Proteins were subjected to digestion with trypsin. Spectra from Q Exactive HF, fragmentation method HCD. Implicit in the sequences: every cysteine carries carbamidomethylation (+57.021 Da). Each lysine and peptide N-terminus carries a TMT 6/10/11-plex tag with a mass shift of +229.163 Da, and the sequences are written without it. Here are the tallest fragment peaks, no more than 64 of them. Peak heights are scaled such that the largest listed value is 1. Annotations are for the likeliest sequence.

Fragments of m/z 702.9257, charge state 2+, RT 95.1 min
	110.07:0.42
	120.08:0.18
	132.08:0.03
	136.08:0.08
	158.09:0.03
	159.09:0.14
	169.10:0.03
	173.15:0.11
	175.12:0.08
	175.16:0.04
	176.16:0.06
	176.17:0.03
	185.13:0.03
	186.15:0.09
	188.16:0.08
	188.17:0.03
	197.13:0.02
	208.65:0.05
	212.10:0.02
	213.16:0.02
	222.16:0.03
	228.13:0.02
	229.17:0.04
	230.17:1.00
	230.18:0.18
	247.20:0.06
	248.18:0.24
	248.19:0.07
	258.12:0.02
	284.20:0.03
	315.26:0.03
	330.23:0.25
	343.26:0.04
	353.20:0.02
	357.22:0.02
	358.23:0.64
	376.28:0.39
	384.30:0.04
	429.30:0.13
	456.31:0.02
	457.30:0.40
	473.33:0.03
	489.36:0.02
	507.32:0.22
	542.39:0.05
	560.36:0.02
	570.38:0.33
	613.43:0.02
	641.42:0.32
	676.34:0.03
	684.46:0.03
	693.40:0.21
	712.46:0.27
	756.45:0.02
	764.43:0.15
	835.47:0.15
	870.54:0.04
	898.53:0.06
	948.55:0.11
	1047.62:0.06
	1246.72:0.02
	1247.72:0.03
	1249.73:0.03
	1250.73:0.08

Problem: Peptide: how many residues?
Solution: Residues: 8.

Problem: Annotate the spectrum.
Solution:
230.17: whole tag
358.23: b1
457.30: b2
376.28: y1
570.38: b3
641.42: b4
712.46: b5
330.23: a1
507.32: y2
693.40: y3
835.47: y5
764.43: y4
159.09: W immonium
429.30: a2
948.55: y6
898.53: b6
1047.62: y7
542.39: a3
870.54: a6
185.13: internal LA
284.20: internal VLA
684.46: a5
213.16: internal VL
258.12: internal AW
613.43: a4

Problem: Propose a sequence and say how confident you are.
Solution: QVLAAWMK (99%)

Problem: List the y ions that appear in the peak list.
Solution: y1, y2, y3, y4, y5, y6 and y7.